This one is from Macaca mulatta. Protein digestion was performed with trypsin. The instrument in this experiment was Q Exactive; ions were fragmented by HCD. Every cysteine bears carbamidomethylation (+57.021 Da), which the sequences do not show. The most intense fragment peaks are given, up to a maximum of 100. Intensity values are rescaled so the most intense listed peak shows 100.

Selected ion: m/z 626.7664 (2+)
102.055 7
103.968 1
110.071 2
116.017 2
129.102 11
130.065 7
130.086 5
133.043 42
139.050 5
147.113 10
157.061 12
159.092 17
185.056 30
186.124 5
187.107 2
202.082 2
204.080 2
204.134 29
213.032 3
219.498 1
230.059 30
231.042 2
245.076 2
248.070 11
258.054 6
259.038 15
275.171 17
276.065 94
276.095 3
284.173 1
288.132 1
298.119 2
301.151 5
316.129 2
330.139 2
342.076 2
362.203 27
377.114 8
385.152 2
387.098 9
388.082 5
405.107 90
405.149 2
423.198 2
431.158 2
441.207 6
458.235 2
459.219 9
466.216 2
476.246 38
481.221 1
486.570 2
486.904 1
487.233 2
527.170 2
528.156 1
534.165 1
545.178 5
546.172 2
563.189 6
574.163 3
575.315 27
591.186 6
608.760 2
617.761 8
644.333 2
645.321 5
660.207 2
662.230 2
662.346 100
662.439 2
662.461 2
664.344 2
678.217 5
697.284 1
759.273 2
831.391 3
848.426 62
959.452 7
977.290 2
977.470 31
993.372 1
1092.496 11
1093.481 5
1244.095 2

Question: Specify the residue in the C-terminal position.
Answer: Lysine, written K.

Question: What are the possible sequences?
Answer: CDEWSVNSAGK
Certainty: confident, 99%

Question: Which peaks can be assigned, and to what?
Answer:
y1: 147.113
y2: 204.134
y3: 275.171
y4: 362.203
y5: 476.246
y6: 575.315
y7: 662.346
y8: 848.426
y9: 977.470
y10: 1092.496
b2: 276.065
b3: 405.107
b4: 591.186
b5: 678.217
y1-H2O: 129.102
y1-NH3: 130.086
y2-H2O: 186.124
y2-NH3: 187.107
y5-H2O: 458.235
y5-NH3: 459.219
y7-H2O: 644.333
y7-NH3: 645.321
y9-H2O: 959.452
b2-H2O: 258.054
b3-H2O: 387.098
b5-H2O: 660.207
b6-H2O: 759.273
a1: 133.043
a2: 248.070
a3: 377.114
a4: 563.189
precursor-H2O²⁺: 617.761
NS internal: 202.082
DE internal: 245.076
EW-CO internal: 288.132
EW-H2O internal: 298.119
SVN internal: 301.151
EW internal: 316.129
NSAG internal: 330.139
DEW internal: 431.158
WSVN internal: 487.233
imm. E: 102.055
imm. W: 159.092

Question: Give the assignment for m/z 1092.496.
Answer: mz=1092.496; ion=y10; description=the last 10 residues (DEWSVNSAGK), charge 1+

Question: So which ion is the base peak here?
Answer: m/z 662.346 is due to y7, that is, the last 7 residues (SVNSAGK), charge 1+.

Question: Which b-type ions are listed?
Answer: b2, b3, b4 and b5.

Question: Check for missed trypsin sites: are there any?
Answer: No missed cleavages.